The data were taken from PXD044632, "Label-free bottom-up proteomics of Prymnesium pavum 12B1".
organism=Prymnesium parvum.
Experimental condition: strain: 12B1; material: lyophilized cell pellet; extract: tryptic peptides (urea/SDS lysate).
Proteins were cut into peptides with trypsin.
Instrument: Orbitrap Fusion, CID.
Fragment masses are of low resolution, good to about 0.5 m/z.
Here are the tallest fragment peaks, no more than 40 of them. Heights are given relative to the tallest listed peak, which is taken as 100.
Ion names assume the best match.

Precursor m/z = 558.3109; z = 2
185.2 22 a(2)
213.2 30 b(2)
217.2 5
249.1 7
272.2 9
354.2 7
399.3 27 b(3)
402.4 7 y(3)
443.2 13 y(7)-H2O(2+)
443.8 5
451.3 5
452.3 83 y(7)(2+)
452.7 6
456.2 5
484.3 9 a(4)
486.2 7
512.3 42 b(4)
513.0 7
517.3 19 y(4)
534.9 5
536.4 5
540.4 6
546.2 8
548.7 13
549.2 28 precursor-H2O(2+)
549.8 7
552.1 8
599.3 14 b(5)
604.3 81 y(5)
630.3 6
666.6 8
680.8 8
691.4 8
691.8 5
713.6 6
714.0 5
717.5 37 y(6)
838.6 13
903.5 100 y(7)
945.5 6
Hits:
1. LVWLSDNLR, probability 99%
Mods: none
Elemental formula: C51H82N14O14
Theoretical neutral mass: 1114.6135 Da
Precursor error: -5.6 ppm
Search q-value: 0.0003
Precursor neutral mass: 1114.607 Da
Residues the ladder does not order: L1-V2, N7-R9